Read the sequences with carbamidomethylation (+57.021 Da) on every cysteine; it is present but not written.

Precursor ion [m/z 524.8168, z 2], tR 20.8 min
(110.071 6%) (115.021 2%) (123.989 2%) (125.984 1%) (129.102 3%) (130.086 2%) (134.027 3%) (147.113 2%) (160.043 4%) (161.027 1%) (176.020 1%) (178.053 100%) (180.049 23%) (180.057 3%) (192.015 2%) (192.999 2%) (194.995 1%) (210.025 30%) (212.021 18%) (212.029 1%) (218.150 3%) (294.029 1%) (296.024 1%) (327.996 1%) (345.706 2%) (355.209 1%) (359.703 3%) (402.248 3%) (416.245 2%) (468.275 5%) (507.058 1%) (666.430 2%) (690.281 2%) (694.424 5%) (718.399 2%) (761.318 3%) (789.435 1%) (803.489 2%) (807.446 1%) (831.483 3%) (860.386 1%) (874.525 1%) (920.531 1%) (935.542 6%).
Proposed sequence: IPERVVHAK
Certainty: fairly confident
Formula: C47H81N15O12; Theoretical neutral mass: 1047.6189 Da; Explained intensity: 16%; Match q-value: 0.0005; Stretches of unproven order: P2-V6
Marked peaks: {"147.113": "y1", "218.150": "y2", "355.209": "y3", "935.542": "y8", "468.275": "y8^2", "694.424": "b6", "831.483": "b7", "416.245": "b7^2", "129.102": "y1-18", "130.086": "y1-17", "666.430": "a6", "803.489": "a7", "110.071": "immonium H"}

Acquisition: The study's record names Acyrthosiphon pisum and Mus musculus. Sample details: material: tissue membrane protein fraction (pooled TMT mix of six tissues); tmt channels: kidney, heart, brain, liver, brown adipose tissue, white adipose tissue (2 replicates each), tissue mixture; extract: SDC-ACE enriched de-palmitoylated peptides; method: TMTpro labelling, high pH RP fractionation, Orbitrap Exploris 480, HCD; fraction: high pH fraction 03. Proteins were digested with trypsin. Peptide fragmentation: HCD.